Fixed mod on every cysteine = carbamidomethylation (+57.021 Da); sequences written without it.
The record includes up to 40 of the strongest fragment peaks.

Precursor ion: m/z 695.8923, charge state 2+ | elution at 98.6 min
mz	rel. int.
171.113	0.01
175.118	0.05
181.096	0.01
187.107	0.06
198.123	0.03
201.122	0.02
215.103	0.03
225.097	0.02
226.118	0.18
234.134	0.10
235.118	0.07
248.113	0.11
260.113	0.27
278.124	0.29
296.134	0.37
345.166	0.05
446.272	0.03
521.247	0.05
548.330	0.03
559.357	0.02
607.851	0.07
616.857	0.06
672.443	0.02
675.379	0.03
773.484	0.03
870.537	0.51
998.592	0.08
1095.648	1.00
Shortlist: {"ASHPQPTLLALSR": 0.99}
Precursor error: -2.0 ppm
Cleavages seen: 9 of 12
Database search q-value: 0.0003
Neutral mass: 1389.770 Da
Matched peaks:
175.12,y1+
198.12,PQ-CO internal
201.12,LS internal
225.10,SH internal
226.12,PQ internal
235.12,HP internal
278.12,b3-H2O+
296.13,b3+
446.27,y4+
521.25,b5+
548.33,y10++
559.36,y5+
607.85,y11-H2O++
616.86,y11++
672.44,y6+
773.48,y7+
870.54,y8+
998.59,y9+
1095.65,y10+

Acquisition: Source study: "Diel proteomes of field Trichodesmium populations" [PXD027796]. Protease for the digest: trypsin. These spectra were measured on Q Exactive HF.